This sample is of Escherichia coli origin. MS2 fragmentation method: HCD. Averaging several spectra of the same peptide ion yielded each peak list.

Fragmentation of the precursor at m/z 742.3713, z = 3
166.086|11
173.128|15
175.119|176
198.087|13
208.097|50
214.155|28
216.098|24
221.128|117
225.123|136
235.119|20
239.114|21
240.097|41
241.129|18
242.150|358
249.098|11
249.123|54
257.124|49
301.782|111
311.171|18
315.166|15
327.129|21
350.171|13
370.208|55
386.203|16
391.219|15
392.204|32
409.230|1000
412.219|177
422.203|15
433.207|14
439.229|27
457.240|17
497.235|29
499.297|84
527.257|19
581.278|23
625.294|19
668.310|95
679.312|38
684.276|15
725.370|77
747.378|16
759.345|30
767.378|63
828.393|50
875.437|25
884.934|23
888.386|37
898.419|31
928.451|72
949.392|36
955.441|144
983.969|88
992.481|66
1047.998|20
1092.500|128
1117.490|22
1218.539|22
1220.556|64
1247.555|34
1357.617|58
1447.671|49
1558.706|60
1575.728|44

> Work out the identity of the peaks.
y1 +R 175.12, y3 +PH 409.23, y5 +GD 581.28, y6 +S 668.31, y7 +V 767.38, y8 +M 898.42, y9 +G 955.44, y10 +H 1092.50, y11 +Q 1220.56, y12 +H 1357.62, y12^2 679.31, y15^2 +NAL 828.39, y16^2 +I 884.93, y17^2 +S 928.45, y18^2 +Q 992.48, b2 +IQ 242.15, b3 +Q 370.21, b4 +S 457.24, y3-18 391.22, y3-17 392.20, y18-17^2 983.97, y19-17^2 1048.00, b2-17 225.12, b4-18 439.23, a2 214.16, internal QS-18 198.09, internal QS 216.10, internal PH 235.12, internal QQ 257.12, internal SIN 315.17, internal SINA 386.20

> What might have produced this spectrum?
1) IQQSINALHQHGMVSGDPHR: 99%

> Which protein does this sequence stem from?
Lipopolysaccharide core heptose(II) kinase WaaY (waaY, P27240), residues 144 to 163.

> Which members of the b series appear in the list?
b2, b3 and b4.

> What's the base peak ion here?
m/z 409.230 is labelled y3, which refers to the last 3 residues (PHR), charge 1+.